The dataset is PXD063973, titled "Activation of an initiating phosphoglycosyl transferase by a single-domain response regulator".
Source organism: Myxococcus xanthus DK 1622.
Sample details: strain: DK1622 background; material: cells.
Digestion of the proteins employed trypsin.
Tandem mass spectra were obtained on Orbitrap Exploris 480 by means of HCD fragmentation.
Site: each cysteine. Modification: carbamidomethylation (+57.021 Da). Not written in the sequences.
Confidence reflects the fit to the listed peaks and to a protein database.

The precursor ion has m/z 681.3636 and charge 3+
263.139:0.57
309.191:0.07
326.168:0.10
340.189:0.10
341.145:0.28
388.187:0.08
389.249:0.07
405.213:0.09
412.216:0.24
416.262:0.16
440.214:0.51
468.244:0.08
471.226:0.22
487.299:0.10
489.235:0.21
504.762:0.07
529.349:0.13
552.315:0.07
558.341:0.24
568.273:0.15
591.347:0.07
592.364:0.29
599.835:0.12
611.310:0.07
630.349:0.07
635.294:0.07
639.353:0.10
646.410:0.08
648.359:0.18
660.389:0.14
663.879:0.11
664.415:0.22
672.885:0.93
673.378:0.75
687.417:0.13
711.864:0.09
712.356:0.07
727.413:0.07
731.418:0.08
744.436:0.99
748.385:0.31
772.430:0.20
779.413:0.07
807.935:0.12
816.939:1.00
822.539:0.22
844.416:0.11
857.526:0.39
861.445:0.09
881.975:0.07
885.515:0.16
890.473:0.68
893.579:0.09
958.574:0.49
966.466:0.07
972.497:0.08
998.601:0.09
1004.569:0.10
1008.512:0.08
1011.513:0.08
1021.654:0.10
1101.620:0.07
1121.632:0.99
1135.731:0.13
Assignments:
416.262 y4
487.299 y5
558.341 y6
772.430 y8
885.515 y9
998.601 y10
711.864 y14++
816.939 y16++
890.473 y17++
263.139 b2
807.935 y16-H2O++
Best match: VYFPLDGHDLLVDAAGLAR
Probability correct: 99%
Modifications: none; Calculated mass: 2041.0633 Da; Matched intensity: 25%; Cleavages seen: 9 of 18; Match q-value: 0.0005; Stretches of unproven order: V1-Y2, P4-L5, D6-D9, V12-D13, G16-R19
Another precursor seems to contribute: LTGTEFVPPPATTAMGALLR/3 at m/z 681.70, with y5 529.349, y6 660.389, y7 731.418, b7 748.385